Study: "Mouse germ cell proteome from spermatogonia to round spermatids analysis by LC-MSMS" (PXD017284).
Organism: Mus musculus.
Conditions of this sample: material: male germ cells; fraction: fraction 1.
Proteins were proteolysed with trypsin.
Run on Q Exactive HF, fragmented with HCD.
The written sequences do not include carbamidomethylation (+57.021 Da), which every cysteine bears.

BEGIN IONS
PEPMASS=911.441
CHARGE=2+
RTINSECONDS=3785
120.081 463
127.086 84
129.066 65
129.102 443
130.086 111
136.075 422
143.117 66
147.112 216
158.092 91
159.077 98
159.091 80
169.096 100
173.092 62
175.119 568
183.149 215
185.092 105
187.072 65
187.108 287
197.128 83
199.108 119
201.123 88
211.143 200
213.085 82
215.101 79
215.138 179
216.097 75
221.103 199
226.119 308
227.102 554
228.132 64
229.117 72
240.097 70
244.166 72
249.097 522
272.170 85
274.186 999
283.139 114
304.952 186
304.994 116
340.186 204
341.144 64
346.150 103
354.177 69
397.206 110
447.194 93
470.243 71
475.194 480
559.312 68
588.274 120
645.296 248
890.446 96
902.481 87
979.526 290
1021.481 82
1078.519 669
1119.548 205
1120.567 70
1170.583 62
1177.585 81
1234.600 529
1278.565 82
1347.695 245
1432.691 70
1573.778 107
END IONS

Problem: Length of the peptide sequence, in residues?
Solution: Residue count: 17.

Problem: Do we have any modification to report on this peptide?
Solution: Yes, it is modified: cyclisation to pyroglutamate on the N-terminus.

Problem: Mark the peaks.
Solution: y2 at 274.19 | y10 at 1078.52 | y1 at 175.12 | int(PE) at 227.10 | y12 at 1234.60 | b2 at 249.10 | b4 at 475.19 | int(DV-CO) at 187.11 | b6 at 645.30 | y13 at 1347.70 | int(PEL) at 340.19 | a2 at 221.10 | b5 at 588.27 | int(PE-CO) at 199.11 | int(PELG) at 397.21 | y15 at 1573.78 | b3 at 346.15 | int(EG-CO) at 159.08 | y8 at 890.45 | a4 at 447.19 | y1-NH3 at 158.09 | int(ID-CO) at 201.12 | y9 at 1021.48 | y11 at 1177.59 | int(DV) at 215.10 | int(ID) at 229.12 | y5 at 559.31 | int(EG) at 187.07

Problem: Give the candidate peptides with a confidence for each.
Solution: (pyro)-QHPELGVGMTTEGIDVR - near certain

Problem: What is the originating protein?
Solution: Intraflagellar transport protein 70B (Ift70b, Q9CY00), residues 220 to 236 (not unique: other genes encoding it, 2).

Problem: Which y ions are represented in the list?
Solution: y1, y2, y5, y8, y9, y10, y11, y12, y13 and y15.

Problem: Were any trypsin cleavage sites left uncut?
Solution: No.

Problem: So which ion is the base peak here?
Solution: m/z 274.186 represents y2, namely the last 2 residues (VR), charge 1+.